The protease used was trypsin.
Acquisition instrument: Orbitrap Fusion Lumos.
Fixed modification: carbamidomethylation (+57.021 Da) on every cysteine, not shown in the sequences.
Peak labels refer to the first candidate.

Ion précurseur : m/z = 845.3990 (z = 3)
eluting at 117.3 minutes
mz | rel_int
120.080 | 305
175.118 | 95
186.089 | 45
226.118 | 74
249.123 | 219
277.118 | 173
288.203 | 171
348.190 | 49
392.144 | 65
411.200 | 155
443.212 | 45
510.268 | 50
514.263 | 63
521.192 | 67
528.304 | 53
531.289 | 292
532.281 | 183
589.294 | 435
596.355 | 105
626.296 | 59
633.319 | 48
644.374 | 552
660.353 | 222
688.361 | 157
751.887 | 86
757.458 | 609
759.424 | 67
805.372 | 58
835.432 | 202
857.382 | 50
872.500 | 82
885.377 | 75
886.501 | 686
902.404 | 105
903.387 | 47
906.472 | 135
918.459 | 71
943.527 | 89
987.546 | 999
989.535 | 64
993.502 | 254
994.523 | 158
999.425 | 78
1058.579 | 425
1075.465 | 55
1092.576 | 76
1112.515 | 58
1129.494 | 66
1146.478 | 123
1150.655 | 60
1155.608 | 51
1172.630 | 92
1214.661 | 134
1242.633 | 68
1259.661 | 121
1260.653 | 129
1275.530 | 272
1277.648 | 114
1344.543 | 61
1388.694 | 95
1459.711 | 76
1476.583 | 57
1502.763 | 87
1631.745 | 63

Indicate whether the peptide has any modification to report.
Yes, modified as follows: oxidation to kynurenine on W8.

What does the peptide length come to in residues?
21 amino acid residues.

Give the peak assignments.
120.080 (immonium F) | 175.118 (y1) | 186.089 (internal-NA) | 249.123 (a2) | 277.118 (b2) | 288.203 (y2) | 392.144 (b3) | 514.263 (y4-NH3) | 521.192 (b4) | 531.289 (y4) | 644.374 (y5) | 757.458 (y6) | 857.382 (a7) | 885.377 (b7) | 886.501 (y7) | 987.546 (y8) | 1058.579 (y9) | 1075.465 (b8) | 1146.478 (b9) | 1155.608 (y10-NH3) | 1172.630 (y10) | 1242.633 (y11-NH3) | 1259.661 (y11) | 1275.530 (b10) | 1344.543 (b11-H2O) | 1388.694 (y12) | 1476.583 (b12)

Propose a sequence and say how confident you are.
FEDELNHW(kyn)AESNATELLNEIR, 90%

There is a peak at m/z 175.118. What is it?
The m/z 175.118 peak is y1, meaning the last residue (R), charge 1+.

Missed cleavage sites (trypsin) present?
Zero missed sites.